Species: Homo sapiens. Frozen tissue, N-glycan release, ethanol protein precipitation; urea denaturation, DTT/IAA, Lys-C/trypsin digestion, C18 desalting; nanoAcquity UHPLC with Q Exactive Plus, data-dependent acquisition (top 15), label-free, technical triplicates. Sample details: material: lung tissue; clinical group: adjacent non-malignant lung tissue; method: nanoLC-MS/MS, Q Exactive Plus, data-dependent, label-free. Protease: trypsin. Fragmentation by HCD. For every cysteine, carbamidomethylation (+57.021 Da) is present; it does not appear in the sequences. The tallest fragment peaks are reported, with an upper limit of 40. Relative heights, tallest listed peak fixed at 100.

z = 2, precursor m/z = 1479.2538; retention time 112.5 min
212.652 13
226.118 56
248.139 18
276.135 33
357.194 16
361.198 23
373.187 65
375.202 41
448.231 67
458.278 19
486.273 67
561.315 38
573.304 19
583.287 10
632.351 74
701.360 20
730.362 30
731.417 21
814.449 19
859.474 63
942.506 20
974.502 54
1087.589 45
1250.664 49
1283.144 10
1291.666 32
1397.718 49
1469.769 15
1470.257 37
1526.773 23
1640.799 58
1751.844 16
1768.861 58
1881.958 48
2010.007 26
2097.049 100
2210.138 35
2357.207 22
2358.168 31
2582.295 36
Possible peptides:
1) QFVPQFISQLQNEFYLDQVALSWR picked at isotope +1 | 90%
PTMs: none
Calculated monoisotopic mass: 2955.4919 Da
Share of listed intensity explained: 93%
Cleavages seen: 20 of 23
Residues the ladder does not order: Q1-F2, P4-Q5, W23-R24
Fragment matches: y17+ = 2097.049; y5+ = 632.351; int. PQFI = 486.273; y3+ = 448.231; int. PQF = 373.187; y7+ = 859.474; y14+ = 1768.861; y13+ = 1640.799; int. PQ = 226.118; y8+ = 974.502; y10+ = 1250.664; y11+ = 1397.718; y15+ = 1881.958; y9+ = 1087.589; b3+ = 375.202; y4+ = 561.315; p-NH3++ = 1470.257; y21+ = 2582.295; y18+ = 2210.138; b2+ = 276.135; y21++ = 1291.666; b6-NH3+ = 730.362; y16+ = 2010.007; y12+ = 1526.773; y2+ = 361.198; y19+ = 2357.207; y6+ = 731.417; int. PQFISQ = 701.360; int. PQFIS = 573.304; a2+ = 248.139; b3-H2O+ = 357.194; y14-NH3+ = 1751.844; p-H2O++ = 1469.769; y21-NH3++ = 1283.144; b5-NH3+ = 583.287